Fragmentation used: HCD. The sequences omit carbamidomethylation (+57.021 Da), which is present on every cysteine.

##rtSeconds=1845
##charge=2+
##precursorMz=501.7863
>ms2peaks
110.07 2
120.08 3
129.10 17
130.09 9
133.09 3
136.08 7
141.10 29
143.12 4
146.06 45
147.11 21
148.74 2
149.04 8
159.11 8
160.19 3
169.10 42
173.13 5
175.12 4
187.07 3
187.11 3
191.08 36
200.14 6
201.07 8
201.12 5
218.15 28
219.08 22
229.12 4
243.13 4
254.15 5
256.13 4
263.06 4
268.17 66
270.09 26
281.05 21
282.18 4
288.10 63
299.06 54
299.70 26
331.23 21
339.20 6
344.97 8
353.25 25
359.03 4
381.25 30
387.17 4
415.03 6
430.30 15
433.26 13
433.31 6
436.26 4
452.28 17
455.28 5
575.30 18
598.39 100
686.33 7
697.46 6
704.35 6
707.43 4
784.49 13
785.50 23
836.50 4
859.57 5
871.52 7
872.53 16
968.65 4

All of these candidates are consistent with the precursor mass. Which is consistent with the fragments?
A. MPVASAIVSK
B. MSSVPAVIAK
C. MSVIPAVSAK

The answer is B.

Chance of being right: 0.99
Peak labels:
mz,ion
129.10,y1-H2O
130.09,y1-NH3
147.11,y1
191.08,a2
200.14,y2-H2O
201.07,b2-H2O
201.12,y2-NH3
218.15,y2
219.08,b2
268.17,int(VPA)
288.10,b3-H2O
299.70,y6(2+)
331.23,y3
381.25,int(PAVI)
387.17,b4-H2O
430.30,y4
452.28,int(PAVIA)
598.39,y6
697.46,y7
784.49,y8
871.52,y9